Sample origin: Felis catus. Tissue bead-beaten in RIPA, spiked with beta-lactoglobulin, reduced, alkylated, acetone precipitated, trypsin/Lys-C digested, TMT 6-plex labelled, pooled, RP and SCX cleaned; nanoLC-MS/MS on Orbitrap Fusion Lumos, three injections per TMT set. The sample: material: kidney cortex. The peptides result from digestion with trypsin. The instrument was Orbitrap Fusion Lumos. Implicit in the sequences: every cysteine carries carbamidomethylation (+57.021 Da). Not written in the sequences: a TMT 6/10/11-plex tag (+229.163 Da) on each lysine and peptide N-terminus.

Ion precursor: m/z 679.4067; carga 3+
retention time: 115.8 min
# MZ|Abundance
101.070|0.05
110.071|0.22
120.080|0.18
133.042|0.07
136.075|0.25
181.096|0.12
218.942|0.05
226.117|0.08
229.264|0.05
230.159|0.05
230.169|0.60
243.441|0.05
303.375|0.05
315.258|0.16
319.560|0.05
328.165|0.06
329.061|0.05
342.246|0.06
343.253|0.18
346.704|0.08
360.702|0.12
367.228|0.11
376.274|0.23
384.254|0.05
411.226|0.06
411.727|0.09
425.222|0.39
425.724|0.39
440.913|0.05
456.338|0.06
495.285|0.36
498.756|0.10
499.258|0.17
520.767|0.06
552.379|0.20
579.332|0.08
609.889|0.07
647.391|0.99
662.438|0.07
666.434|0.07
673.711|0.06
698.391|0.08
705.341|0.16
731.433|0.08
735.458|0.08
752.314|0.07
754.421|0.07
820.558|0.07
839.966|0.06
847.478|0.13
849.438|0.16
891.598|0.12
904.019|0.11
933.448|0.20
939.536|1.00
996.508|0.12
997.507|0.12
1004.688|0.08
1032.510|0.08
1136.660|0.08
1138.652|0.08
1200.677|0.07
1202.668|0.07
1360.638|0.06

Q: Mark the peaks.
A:
ion	m/z
y1 +K	376.274
y3 +SK	820.558
y4 +A	891.598
y5 +L	1004.688
y6 2+ +V	552.379
y7 2+ +D	609.889
y8 2+ +L	666.434
y11 2+ +CSD	847.478
b1 +I	343.253
b4 +CSD	705.341
b6 +LD	933.448
b7 +V	1032.510
a1	315.258
imm C(cam)	133.042
intact tag	230.169

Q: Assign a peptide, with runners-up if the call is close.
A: {"ICSDLDVLASKK": 0.99}

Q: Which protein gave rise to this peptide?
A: Propionyl-CoA carboxylase beta chain, mitochondrial (PCCB, A0ABI7ZH36), residues 607 to 618.

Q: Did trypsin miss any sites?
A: Number missed: 1, directly after K11.